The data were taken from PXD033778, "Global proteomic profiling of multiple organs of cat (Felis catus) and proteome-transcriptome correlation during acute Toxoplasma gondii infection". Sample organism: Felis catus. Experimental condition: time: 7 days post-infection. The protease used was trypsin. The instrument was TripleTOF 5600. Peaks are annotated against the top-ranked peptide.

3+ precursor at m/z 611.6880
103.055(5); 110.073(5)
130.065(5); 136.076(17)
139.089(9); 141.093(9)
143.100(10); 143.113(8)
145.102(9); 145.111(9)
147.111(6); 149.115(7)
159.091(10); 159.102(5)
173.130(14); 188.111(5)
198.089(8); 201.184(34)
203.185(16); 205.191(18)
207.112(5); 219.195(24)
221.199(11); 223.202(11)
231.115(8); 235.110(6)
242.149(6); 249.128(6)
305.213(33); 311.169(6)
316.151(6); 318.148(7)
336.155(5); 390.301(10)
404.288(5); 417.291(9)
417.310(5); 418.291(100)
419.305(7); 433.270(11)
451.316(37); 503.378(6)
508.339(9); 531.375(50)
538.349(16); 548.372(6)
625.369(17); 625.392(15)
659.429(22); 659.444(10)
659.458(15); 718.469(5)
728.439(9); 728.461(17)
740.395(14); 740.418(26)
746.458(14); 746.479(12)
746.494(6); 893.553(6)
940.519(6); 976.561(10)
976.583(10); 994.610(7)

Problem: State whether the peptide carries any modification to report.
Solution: Yes, list an iTRAQ 8-plex tag on the N-terminus and an iTRAQ 8-plex tag on K11.

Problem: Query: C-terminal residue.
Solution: Lysine, symbol K.

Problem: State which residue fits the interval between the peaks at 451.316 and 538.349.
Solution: Between the peaks lies a gap of 87.033, matching serine (S), for which the residue mass is 87.032.

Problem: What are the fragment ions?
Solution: 451.316: y1; 538.349: y2; 625.392: y3; 740.418: y4; 940.519: y6; 418.291: b1; 531.375: b2; 659.444: b3; 746.479: b4; 893.553: b5; 728.461: b4-18; 976.583: b6-18; 390.301: a1; 503.378: a2; 316.151: int TVD; 318.148: int SFT-18; 336.155: int SFT; 305.213: intact tag

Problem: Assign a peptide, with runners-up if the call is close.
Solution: (+304.21)-ILQSFTVDSSK(+304.21)
Certainty: 99%
Competing matches: -

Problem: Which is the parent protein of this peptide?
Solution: Calponin-homology (CH) domain-containing protein (FLNB, A0ABI7YC43), residues 1439 to 1449.

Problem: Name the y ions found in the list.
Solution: y1, y2, y3, y4 and y6.

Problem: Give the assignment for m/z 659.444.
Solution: m/z 659.444 is b3: the first 3 residues (ILQ), charge 1+.